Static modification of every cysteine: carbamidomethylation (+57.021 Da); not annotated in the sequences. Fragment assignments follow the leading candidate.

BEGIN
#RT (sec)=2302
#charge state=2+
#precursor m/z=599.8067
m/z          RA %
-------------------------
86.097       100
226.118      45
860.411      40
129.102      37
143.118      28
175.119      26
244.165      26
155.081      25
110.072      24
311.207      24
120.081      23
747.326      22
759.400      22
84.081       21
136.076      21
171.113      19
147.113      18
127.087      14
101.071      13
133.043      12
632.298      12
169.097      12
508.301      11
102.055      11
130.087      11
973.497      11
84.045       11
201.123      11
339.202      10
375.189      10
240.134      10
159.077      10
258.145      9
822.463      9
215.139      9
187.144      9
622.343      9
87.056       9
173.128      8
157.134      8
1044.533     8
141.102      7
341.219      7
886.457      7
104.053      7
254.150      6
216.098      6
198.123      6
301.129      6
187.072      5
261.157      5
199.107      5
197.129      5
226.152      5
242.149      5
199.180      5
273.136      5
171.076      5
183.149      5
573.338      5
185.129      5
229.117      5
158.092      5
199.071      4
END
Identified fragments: y(1) (175.12), y(5) (632.30), y(6) (747.33), y(7) (860.41), y(8) (973.50), y(9) (1044.53), b(2) (155.08), b(3) (226.12), b(4) (339.20), y(1)-NH3 (158.09), a(2) (127.09), a(3) (198.12), a(4) (311.21), immonium E-H2O (84.05), immonium L/I (86.10), immonium Q (101.07), immonium E (102.06)
Best candidate: GPAIIDEQAER - 0.99
Modifications: none
Elemental formula: C50H83N15O19
Theoretical neutral mass: 1197.5990 Da
Error: -0.1 ppm
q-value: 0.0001
Protein's organism: Giardia intestinalis
Residues the ladder does not order: G1-P2, E7-E10

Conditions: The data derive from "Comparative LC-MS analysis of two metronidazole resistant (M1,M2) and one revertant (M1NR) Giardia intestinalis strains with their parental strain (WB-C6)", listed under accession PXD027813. Source organism: Giardia lamblia ATCC 50803. Experimental condition: material: trophozoite cells; medium: TYI-S-33; strain: WB-C6; genotype: parental, metronidazole sensitive. For digestion, trypsin was used. Acquisition: HCD on Q Exactive Plus.